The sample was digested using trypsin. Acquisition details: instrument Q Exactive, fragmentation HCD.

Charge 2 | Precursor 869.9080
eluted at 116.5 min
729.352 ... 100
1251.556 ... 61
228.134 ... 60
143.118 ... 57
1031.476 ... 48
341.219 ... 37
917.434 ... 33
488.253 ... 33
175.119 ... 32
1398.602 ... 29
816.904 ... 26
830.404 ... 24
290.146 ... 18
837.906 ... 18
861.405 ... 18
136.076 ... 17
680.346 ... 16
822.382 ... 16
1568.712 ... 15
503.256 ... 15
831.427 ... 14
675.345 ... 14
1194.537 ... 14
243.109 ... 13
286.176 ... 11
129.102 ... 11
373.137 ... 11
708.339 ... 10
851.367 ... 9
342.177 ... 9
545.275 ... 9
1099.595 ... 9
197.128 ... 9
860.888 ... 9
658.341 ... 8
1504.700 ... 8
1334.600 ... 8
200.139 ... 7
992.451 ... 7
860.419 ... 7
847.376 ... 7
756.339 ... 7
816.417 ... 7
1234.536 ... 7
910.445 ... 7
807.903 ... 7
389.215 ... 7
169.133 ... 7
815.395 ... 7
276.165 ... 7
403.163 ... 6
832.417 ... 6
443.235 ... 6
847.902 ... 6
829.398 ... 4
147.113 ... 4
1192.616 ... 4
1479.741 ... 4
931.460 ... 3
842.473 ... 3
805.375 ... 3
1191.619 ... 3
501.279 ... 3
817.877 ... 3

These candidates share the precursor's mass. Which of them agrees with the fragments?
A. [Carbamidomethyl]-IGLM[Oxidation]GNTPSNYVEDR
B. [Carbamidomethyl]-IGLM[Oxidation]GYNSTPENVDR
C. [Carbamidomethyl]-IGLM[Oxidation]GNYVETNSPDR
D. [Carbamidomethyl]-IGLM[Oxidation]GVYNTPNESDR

B: [Carbamidomethyl]-IGLM[Oxidation]GYNSTPENVDR.

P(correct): 0.90
Peak assignments:
* 136.076 = Y immonium
* 143.118 = a1
* 175.119 = y1
* 200.139 = a2
* 228.134 = b2
* 290.146 = y2
* 341.219 = b3
* 389.215 = y3
* 488.253 = b4
* 503.256 = y4
* 545.275 = b5
* 680.346 = a6
* 708.339 = b6
* 729.352 = y6
* 756.339 = y13++
* 822.382 = b7
* 830.404 = y7
* 837.906 = prec-CH4SO++
* 917.434 = y8
* 992.451 = b9-H2O
* 1031.476 = y9
* 1194.537 = y10
* 1234.536 = y11-NH3
* 1251.556 = y11
* 1334.600 = y12-CH4SO
* 1398.602 = y12
* 1504.700 = y14-CH4SO
* 1568.712 = y14